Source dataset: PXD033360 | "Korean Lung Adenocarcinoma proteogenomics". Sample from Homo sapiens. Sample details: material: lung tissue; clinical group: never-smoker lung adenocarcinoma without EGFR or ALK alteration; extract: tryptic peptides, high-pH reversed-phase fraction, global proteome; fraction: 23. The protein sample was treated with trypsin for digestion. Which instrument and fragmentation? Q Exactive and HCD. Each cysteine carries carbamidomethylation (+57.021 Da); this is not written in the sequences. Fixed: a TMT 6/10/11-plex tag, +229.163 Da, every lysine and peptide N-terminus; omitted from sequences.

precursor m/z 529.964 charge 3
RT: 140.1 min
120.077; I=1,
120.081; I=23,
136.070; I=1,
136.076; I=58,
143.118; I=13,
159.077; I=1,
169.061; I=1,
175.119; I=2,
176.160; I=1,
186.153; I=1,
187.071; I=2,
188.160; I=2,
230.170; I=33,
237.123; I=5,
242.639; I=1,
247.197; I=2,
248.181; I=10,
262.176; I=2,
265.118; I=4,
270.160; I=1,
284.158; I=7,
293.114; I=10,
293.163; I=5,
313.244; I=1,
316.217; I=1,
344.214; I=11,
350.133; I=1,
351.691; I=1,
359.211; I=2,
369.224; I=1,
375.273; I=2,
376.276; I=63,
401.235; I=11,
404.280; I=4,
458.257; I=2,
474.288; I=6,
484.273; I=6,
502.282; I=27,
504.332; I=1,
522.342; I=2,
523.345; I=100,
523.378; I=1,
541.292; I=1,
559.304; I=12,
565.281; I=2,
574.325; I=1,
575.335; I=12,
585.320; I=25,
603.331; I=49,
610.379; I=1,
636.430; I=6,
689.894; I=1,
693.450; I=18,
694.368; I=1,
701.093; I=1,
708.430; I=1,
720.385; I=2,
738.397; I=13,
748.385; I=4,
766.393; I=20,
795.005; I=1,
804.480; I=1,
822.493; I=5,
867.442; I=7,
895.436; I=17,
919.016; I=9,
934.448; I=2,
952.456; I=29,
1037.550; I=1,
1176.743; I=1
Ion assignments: y1 at 376.276, y2 at 523.345, y2++ at 262.176, y3 at 636.430, y4 at 693.450, y5 at 822.493, b1 at 344.214, b2 at 401.235, b3 at 502.282, b4 at 603.331, b5 at 766.393, b6 at 895.436, b7 at 952.456, y5-H2O at 804.480, b3-H2O at 484.273, b4-H2O at 585.320, b5-H2O at 748.385, b7-H2O at 934.448, a1 at 316.217, a3 at 474.288, a4 at 575.335, a5 at 738.397, a6 at 867.442, int. GT at 159.077, int. EG-H2O at 169.061, int. EG at 187.071, int. TY-CO at 237.123, int. TY at 265.118, int. YE at 293.114, int. YEG at 350.133, imm. F at 120.081, imm. Y at 136.076, tag ion at 230.170
Candidate sequences:
1. NGTTYEGIFK - 99%
Theoretical neutral mass: 1586.8710 Da; Backbone bonds with an ion: 9 of 9; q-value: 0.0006; Observed mass: 1586.870 Da; Residues whose order the peaks leave open: none